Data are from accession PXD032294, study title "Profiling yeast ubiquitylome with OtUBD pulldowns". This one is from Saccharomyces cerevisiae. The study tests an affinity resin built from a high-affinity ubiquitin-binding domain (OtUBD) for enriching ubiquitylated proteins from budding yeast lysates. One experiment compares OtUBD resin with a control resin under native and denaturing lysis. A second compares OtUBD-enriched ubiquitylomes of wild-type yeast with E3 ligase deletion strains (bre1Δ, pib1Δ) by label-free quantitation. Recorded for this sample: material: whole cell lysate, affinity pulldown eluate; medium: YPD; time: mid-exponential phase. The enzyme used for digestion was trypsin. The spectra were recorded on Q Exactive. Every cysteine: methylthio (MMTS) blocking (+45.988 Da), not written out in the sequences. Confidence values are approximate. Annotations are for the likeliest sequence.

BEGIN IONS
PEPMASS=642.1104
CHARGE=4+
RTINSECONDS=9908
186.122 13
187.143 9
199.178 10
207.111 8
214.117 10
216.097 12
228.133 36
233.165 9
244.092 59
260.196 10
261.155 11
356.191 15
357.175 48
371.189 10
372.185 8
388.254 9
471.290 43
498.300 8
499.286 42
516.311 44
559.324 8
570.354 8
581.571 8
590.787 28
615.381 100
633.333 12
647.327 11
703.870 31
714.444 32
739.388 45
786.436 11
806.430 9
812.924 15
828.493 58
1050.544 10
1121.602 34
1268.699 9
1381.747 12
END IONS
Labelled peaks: NV-CO internal at 186.12 | NV internal at 214.12 | a2 at 216.10 | LN internal at 228.13 | b2 at 244.09 | y2 at 260.20 | VQQ internal at 356.19 | b3 at 357.18 | y3 at 388.25 | y8 2+ at 471.29 | y4-H2O at 498.30 | y4-NH3 at 499.29 | y4 at 516.31 | b10 2+ at 590.79 | y5 at 615.38 | b11 2+ at 647.33 | b12 2+ at 703.87 | y6 at 714.44 | b13 2+ at 739.39 | b14 2+ at 812.92 | y7 at 828.49
What it could be:
#1 NELSKPHPNYILAFLNVVQQLK - 99%
Mods: none; Molecular formula: C119H189N31O32; Calculated mass: 2564.4115 Da; Error: +0.4 ppm; Intensity explained: 78%; Bonds covered: 13 of 21; Protein match: 5'-deoxynucleotidase YBR242W (YBR242W, P38331); Protein's organism: Saccharomyces cerevisiae